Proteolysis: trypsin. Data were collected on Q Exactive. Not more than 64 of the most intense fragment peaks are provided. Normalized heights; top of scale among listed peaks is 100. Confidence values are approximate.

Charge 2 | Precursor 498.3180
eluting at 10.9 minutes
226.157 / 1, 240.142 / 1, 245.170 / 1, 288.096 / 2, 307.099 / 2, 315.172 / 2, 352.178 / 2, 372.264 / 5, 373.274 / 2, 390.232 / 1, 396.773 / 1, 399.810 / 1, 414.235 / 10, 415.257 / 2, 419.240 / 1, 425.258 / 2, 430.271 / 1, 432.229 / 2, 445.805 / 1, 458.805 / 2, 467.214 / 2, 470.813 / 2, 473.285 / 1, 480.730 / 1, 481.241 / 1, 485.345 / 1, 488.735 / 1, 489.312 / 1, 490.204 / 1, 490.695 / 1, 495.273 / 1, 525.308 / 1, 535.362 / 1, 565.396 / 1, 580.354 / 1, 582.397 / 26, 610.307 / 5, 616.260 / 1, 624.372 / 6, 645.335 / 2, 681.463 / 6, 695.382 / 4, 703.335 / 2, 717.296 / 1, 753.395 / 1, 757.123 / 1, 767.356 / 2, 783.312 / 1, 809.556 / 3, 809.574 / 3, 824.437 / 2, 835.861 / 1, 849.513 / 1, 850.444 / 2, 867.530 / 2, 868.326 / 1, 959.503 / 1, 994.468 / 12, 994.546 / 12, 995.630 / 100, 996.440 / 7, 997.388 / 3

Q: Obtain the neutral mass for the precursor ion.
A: 994.621 Da, where the mass equals 2 times (m/z − 1.00728).

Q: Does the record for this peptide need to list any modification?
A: None.

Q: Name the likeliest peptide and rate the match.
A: GEKVPLPKK
Posterior probability: 0.99

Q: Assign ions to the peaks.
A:
ion	m/z
b(3)	315.172
y(3)	372.264
y(7)-NH3++	396.773
b(4)	414.235
b(8)++	425.258
y(4)	485.345
p-H2O++	489.312
y(5)	582.397
b(6)	624.372
y(6)	681.463
y(7)	809.556
b(8)	849.513
p	995.630

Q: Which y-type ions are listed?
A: y3, y4, y5, y6 and y7.

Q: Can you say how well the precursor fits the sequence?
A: The error is +3.9 ppm relative to the theoretical m/z of 498.3160.